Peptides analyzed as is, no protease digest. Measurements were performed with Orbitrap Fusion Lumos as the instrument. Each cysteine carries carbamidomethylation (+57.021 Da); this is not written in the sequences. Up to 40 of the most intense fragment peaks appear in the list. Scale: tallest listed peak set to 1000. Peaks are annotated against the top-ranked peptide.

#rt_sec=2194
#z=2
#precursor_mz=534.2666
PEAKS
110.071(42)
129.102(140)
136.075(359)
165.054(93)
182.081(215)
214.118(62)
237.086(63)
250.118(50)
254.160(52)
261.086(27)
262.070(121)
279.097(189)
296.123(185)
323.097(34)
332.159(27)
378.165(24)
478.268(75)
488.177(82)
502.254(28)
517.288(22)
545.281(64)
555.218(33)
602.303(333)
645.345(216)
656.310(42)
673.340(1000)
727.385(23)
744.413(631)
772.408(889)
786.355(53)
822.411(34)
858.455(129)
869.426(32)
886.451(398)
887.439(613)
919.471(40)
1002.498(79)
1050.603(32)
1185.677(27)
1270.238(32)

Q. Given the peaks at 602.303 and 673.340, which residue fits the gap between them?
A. Observed 71.037, residue mass 71.037, matched to alanine (A).

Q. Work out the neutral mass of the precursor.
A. 1066.519 Da, the result of (m/z minus 1.00728) times 2.

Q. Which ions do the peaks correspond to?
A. 182.081 -> y1 +Y, 296.123 -> y2 +N, 254.160 -> b2 +RP, 545.281 -> b4 +YQ, 602.303 -> b5 +G, 673.340 -> b6 +A, 772.408 -> b7 +V, 886.451 -> b8 +N, 279.097 -> y2-NH3, 378.165 -> y3-NH3, 656.310 -> b6-NH3, 869.426 -> b8-NH3, 517.288 -> a4, 645.345 -> a6, 744.413 -> a7, 858.455 -> a8, 214.118 -> internal VN, 136.075 -> imm(Y)

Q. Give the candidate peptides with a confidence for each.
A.
#1 RPYQGAVNY - 99%

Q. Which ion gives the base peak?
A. m/z 673.340 corresponds to b6, i.e. the first 6 residues (RPYQGA), charge 1+.

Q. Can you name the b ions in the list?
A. b2, b4, b5, b6, b7 and b8.

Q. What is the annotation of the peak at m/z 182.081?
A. m/z 182.081 = y1; the last residue (Y), charge 1+.

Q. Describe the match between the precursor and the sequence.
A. Taking 534.2671 as the calculated m/z, the error equals -0.9 ppm.